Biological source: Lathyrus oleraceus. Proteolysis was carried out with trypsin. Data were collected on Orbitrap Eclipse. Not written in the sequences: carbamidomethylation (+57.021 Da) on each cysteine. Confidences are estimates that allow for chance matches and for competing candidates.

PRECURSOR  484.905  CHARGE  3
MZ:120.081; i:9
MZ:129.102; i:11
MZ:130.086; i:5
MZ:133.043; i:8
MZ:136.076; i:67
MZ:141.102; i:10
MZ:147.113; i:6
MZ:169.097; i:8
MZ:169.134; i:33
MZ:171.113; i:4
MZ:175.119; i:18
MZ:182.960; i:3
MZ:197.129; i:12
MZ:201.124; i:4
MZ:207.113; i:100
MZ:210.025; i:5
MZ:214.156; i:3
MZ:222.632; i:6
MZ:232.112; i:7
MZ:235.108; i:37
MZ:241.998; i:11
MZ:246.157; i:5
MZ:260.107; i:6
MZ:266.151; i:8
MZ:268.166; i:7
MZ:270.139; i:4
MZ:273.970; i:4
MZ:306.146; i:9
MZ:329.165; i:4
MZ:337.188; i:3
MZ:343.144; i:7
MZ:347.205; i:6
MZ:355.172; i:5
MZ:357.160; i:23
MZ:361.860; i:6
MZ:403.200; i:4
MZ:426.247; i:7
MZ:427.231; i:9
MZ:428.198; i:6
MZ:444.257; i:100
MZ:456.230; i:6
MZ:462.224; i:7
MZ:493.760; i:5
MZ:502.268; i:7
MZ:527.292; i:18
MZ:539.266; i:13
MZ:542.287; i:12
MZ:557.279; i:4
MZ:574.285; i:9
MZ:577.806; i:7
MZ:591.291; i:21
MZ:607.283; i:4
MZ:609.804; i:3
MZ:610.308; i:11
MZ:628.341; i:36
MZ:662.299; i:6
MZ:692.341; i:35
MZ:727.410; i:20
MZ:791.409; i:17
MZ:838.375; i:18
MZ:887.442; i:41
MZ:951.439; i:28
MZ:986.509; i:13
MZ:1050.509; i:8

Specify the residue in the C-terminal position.
The residue is arginine (R).

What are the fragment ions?
175.12 [y1] | 246.16 [y2] | 347.21 [y3] | 444.26 [y4] | 222.63 [y4 2+] | 591.29 [y5] | 692.34 [y6] | 791.41 [y7] | 951.44 [y8] | 1050.51 [y9] | 574.29 [y10 2+] | 609.80 [y11 2+] | 235.11 [b2] | 306.15 [b3] | 403.20 [b4] | 502.27 [b5] | 662.30 [b6] | 426.25 [y4-H2O] | 427.23 [y4-NH3] | 527.29 [y5-CH4SO] | 628.34 [y6-CH4SO] | 727.41 [y7-CH4SO] | 887.44 [y8-CH4SO] | 986.51 [y9-CH4SO] | 542.29 [y10-CH4SO 2+] | 577.81 [y11-CH4SO 2+] | 207.11 [a2] | 141.10 [internal AP-CO] | 169.10 [internal AP] | 169.13 [internal PV-CO] | 197.13 [internal PV] | 201.12 [internal VT] | 232.11 [internal VC-CO] | 260.11 [internal VC] | 268.17 [internal APV] | 357.16 [internal PVC] | 428.20 [internal APVC] | 456.23 [internal PVCV] | 557.28 [internal PVCVT] | 133.04 [imm. C(cam)] | 136.08 [imm. Y]

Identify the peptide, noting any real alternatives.
AYAPVCVTM[+15.9949]PTAR - firm, 99%